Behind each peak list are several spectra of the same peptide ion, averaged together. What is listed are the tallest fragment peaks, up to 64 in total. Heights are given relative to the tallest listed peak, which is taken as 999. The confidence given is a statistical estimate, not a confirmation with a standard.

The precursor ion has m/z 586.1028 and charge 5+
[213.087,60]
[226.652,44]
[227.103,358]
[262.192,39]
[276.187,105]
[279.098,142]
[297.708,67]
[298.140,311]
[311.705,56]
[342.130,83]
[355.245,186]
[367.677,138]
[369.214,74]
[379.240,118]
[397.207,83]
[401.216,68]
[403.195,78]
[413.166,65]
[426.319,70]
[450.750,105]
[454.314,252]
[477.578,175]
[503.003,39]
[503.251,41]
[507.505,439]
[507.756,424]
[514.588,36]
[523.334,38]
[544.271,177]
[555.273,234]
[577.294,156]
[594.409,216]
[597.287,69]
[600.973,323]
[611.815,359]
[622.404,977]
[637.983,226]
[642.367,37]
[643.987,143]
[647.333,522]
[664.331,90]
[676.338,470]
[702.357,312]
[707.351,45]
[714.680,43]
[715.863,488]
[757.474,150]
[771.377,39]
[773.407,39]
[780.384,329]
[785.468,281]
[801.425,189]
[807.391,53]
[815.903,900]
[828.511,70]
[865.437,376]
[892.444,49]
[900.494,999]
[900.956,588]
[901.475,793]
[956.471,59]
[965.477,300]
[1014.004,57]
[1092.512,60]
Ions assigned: [(555.273, "y9++"), (611.815, "y10++ +I"), (647.333, "y11++ +A"), (715.863, "y12++ +H"), (477.578, "y12+++"), (780.384, "y13++ +E"), (815.903, "y14++ +A"), (544.271, "y14+++"), (865.437, "y15++ +V"), (577.294, "y15+++"), (900.956, "y16++ +A"), (600.973, "y16+++"), (965.477, "y17++ +E"), (643.987, "y17+++"), (1014.004, "y18++ +P"), (676.338, "y18+++"), (714.680, "y19+++ +D"), (355.245, "b3 +VVR"), (454.314, "b4 +V"), (276.187, "b5++ +P"), (622.404, "b6 +A"), (311.705, "b6++"), (785.468, "b7 +Y"), (900.494, "b8 +D"), (450.750, "b8++"), (642.367, "y5-NH3"), (773.407, "y6-NH3"), (1092.512, "y9-NH3"), (707.351, "y12-NH3++"), (771.377, "y13-H2O++"), (807.391, "y14-NH3++"), (892.444, "y16-NH3++"), (956.471, "y17-H2O++"), (426.319, "a4"), (594.409, "a6"), (757.474, "a7"), (213.087, "DP internal"), (227.103, "PE internal"), (279.098, "YD internal"), (298.140, "PEA internal"), (342.130, "DPE internal"), (397.207, "PEAV internal"), (413.166, "DPEA internal"), (597.287, "PEAVAE internal")]
Top candidate: VVRVPAYDPEAVAEHAIGMMMTLNRR
Match confidence: 0.99
Theoretical neutral mass: 2925.4776 Da
Intensity explained: 76%
Protein match: D-lactate dehydrogenase (ldhA, P52643)
Organism: Escherichia coli
Order not fixed by the main ion series: V1-R3, G18-R26

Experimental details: The sample was obtained from Escherichia coli. MS2 fragmentation method: HCD.